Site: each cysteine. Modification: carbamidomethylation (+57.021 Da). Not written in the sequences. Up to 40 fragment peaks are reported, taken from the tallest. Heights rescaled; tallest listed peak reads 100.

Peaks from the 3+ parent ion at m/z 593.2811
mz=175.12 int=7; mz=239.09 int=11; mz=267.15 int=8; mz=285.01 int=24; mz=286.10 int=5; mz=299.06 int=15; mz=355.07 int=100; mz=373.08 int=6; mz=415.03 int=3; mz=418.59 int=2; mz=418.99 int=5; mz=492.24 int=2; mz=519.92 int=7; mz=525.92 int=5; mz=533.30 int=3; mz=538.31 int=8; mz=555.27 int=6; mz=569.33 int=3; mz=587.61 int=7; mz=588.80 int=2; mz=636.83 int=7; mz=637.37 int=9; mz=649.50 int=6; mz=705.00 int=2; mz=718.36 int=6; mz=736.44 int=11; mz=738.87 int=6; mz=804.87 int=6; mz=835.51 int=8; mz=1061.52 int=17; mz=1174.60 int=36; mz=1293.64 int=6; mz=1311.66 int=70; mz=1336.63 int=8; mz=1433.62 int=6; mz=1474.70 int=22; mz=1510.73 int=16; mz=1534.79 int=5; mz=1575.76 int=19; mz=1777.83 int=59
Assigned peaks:
ion	m/z
y1+	175.12
y4+	533.30
y4++	267.15
y9+	1061.52
y10+	1174.60
y11+	1311.66
y12+++	492.24
y13+	1575.76
y13+++	525.92
y11-H2O+	1293.64
b3-H2O+	286.10
p-NH3+++	587.61
p+	1777.83
Sequence: DSTYHLEQVGDAMRR
Confidence in the match: confident
Molecular formula: C73H116N24O26S | Calculated monoisotopic mass: 1776.8213 Da | Precursor mass error: +0.1 ppm

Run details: The sample originates from Carassius carassius. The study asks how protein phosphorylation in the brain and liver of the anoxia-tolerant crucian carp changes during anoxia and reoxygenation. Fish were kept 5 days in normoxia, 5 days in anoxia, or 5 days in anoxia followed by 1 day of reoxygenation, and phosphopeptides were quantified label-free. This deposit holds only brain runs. Recorded for this sample: material: brain; extract: phosphopeptides (TiO2 enrichment). Proteins were digested with trypsin. The instrument in this experiment was Q Exactive.